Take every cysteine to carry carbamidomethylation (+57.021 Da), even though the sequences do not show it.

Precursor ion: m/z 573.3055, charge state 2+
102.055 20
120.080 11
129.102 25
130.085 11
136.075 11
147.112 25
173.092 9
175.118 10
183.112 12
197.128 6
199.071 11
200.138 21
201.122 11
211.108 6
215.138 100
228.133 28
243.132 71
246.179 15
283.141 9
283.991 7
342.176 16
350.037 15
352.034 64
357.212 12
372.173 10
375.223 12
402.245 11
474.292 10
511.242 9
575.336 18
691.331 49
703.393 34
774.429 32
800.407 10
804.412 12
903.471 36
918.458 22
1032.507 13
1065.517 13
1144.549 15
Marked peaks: [(102.055, "immonium E"), (129.102, "y1-18"), (130.085, "y1-17"), (147.112, "y1"), (173.092, "AT internal"), (183.112, "TV-18 internal"), (201.122, "TV internal"), (215.138, "a2"), (243.132, "b2"), (246.179, "y2"), (357.212, "y3-18"), (372.173, "b3"), (375.223, "y3"), (474.292, "y4"), (575.336, "y5"), (703.393, "y7"), (774.429, "y8"), (903.471, "y9"), (1032.507, "y10")]
Shortlist:
  LEEAGATVEVK 99%
Modified residues: none
Calculated monoisotopic mass: 1144.5976 Da
Mass error: -1.0 ppm
Matched intensity: 57%

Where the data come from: Digestion enzyme: trypsin. The experiment used Q Exactive as its mass spectrometer. Fragment peaks have been charge-reduced to 1+ wherever their charge could be determined.